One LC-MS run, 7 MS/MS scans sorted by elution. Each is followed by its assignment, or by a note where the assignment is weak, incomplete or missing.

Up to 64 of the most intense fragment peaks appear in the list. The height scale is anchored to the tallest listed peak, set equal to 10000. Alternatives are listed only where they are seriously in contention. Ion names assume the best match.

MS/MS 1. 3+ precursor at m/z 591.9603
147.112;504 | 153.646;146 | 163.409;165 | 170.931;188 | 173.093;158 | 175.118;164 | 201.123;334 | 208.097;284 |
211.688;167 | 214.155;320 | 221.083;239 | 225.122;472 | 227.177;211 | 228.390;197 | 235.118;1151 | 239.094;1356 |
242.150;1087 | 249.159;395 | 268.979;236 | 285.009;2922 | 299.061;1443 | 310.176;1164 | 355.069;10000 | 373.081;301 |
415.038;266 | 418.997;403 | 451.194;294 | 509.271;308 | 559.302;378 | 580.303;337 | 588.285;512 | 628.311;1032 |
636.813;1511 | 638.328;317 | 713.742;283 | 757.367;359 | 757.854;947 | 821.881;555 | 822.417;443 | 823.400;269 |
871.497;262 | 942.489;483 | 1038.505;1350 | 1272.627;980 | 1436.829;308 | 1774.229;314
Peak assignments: nothing assigned
Top candidate: unidentified

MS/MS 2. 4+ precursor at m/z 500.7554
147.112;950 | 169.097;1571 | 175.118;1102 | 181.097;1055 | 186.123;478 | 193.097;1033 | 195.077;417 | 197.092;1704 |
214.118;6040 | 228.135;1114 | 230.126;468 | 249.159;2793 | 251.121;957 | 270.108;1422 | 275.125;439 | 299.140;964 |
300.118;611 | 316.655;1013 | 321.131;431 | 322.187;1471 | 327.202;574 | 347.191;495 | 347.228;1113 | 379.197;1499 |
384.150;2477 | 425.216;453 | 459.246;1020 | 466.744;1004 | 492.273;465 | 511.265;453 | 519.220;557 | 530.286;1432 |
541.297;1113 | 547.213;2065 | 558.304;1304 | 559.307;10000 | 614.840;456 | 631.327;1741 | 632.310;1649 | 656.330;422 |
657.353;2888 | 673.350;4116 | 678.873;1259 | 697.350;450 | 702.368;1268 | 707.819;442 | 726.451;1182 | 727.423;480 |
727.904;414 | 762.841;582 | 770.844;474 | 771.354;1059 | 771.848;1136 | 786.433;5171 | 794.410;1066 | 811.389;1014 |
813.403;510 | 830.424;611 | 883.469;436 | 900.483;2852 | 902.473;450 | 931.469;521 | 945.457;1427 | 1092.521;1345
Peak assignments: nothing assigned
Top candidate: not identified
Seems to contain ions of: LYYQSNHFDQATAHFR (4+, m/z 500.24): 175.118 [y1], 322.187 [y2], 459.246 [y3], 530.286 [y4], 631.327 [y5], 702.368 [y6], 830.424 [y7], 945.457 [y8], 1092.521 [y9]

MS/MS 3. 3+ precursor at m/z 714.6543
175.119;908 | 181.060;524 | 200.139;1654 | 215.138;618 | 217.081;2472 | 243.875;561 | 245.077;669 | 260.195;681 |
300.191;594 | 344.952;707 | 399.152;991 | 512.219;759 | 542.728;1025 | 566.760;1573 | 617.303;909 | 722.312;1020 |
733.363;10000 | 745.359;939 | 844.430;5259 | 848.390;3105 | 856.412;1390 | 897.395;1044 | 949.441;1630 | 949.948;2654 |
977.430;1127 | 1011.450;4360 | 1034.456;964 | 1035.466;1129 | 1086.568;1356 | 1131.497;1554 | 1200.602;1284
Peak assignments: nothing assigned
Top candidate: unidentified

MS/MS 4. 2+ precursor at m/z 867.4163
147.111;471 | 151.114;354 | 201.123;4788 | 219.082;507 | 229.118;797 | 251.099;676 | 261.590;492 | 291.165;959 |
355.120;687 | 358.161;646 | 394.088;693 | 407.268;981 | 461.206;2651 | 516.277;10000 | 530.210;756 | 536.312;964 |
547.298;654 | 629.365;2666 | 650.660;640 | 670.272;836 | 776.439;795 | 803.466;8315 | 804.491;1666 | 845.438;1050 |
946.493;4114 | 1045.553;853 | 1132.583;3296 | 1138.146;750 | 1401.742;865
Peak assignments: nothing assigned
Top candidate: unidentified

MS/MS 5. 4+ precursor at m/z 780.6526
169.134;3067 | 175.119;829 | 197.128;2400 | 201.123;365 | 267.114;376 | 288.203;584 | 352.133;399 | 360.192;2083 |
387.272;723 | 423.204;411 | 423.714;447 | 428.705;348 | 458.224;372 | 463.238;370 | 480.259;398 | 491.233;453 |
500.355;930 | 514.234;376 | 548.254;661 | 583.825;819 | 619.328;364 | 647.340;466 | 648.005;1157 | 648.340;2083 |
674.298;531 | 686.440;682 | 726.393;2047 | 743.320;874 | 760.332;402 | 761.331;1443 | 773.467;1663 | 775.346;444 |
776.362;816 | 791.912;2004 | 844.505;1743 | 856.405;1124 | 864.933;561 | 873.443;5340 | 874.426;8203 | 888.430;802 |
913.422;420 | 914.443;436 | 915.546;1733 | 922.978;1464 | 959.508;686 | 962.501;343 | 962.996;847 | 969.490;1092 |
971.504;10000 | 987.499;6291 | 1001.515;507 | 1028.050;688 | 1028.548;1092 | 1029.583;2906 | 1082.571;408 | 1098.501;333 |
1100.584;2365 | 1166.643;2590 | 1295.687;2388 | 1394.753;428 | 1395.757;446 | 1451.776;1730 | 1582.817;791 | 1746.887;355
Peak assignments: nothing assigned
Top candidate: unassigned

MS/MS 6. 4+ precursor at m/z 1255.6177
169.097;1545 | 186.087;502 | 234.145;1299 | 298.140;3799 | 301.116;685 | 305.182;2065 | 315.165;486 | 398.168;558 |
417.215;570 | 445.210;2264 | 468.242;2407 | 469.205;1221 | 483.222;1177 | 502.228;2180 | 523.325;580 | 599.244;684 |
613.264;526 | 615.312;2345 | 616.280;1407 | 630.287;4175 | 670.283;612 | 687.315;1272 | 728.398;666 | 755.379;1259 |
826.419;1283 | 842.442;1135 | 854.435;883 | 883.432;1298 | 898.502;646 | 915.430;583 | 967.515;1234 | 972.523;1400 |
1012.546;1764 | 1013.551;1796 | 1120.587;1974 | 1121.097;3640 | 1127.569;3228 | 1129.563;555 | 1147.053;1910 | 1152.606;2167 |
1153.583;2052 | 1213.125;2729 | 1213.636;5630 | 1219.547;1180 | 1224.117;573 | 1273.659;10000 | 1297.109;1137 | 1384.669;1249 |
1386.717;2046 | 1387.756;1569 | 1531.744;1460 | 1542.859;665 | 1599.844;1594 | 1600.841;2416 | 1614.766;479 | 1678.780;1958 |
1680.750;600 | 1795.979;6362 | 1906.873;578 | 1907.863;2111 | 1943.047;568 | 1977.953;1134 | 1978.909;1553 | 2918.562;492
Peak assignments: nothing assigned
Top candidate: no peptide assigned

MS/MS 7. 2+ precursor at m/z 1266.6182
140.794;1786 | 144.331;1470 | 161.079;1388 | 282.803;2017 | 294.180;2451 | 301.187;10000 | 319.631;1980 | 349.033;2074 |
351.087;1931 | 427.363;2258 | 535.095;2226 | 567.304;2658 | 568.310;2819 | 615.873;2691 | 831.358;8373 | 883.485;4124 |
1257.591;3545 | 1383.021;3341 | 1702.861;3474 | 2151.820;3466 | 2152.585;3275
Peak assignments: nothing assigned
Top candidate: unassigned

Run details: Sample details: organism: Bdellovibrio bacteriovorus; material: cells; extract: whole cell extract; method: Q Exactive, HCD, 120 min gradient. Protease: trypsin. The fragments were produced by HCD.